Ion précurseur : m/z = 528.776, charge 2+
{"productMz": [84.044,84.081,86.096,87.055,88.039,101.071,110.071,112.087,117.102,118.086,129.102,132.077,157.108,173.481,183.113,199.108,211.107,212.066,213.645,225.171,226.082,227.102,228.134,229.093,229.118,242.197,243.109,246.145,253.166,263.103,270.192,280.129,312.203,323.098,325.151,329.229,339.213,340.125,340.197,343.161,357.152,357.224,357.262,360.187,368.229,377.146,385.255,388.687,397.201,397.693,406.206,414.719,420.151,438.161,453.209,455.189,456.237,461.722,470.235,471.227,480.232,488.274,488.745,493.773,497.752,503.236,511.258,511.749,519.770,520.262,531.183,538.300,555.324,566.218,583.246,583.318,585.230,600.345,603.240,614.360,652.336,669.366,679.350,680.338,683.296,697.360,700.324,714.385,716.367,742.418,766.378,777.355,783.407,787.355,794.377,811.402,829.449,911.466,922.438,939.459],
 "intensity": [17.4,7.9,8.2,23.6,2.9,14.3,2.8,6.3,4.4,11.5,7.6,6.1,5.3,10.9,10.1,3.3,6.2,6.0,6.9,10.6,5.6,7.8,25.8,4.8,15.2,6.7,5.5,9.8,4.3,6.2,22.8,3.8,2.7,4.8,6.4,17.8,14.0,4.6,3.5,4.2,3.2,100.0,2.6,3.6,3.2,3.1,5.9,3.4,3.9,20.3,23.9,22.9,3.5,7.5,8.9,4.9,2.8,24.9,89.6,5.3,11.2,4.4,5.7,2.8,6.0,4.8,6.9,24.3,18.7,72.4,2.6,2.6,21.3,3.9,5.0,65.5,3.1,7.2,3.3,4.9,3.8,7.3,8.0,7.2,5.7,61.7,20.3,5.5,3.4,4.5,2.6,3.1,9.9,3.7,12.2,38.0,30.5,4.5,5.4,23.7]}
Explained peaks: 118.086 y1 +V, 246.145 y2 +Q, 360.187 y3 +N, 700.324 y6 +PEN, 787.355 y7 +S, 270.192 b2 +RL, 357.224 b3 +S, 583.318 b5 +PE, 697.360 b6 +N, 811.402 b7 +N, 406.206 b7^2, 939.459 b8 +Q, 470.235 b8^2, 228.134 y2-H2O, 229.118 y2-NH3, 343.161 y3-NH3, 683.296 y6-NH3, 253.166 b2-NH3, 339.213 b3-H2O, 340.197 b3-NH3, 679.350 b6-H2O, 680.338 b6-NH3, 794.377 b7-NH3, 397.201 b7-H2O^2, 397.693 b7-NH3^2, 922.438 b8-NH3, 461.722 b8-NH3^2, 242.197 a2, 329.229 a3, 555.324 a5, 669.366 a6, 783.407 a7, 911.466 a8, 519.770 p-H2O^2, 520.262 p-NH3^2, 199.108 internal PE-CO, 227.102 internal PE, 229.093 internal NN, 243.109 internal NQ, 357.152 internal NNQ, 455.189 internal PENN, 583.246 internal PENNQ, 84.044 imm E-H2O, 86.096 imm L/I, 87.055 imm N, 101.071 imm Q, 112.087 imm R-NH3
Shortlist:
1. RLSPENNQV (secure)
Chemical formula: C43H73N15O16
Theoretical neutral mass: 1055.5360 Da
Matched intensity: 73%
Bond coverage: 6 of 8
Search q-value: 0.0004
Species: Homo sapiens
Order not shown by the fragments: R1-L2, P4-E5

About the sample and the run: The sample was obtained from Homo sapiens. The study characterises the HLA class I immunopeptidome of an Ewing sarcoma cell line expressing HLA-A*02:01 to find presented epitopes of the tumour-associated antigen LOXHD1. Cells were analysed before and after interferon gamma exposure, and the eluted peptides were fractionated into pools before LC-MS. Sample details: run type: fraction series; strain: SK-N-MC expressing HLA-A*02:01; material: cells; health: Ewing sarcoma; treatment: interferon gamma; dose: 100 IU/mL; time: 24 h; extract: HLA class I peptides (bb7.2 immunoprecipitation); fraction: 10. Digestion enzyme: none used. The mass spectrometer used was Orbitrap Fusion, with HCD as the fragmentation method.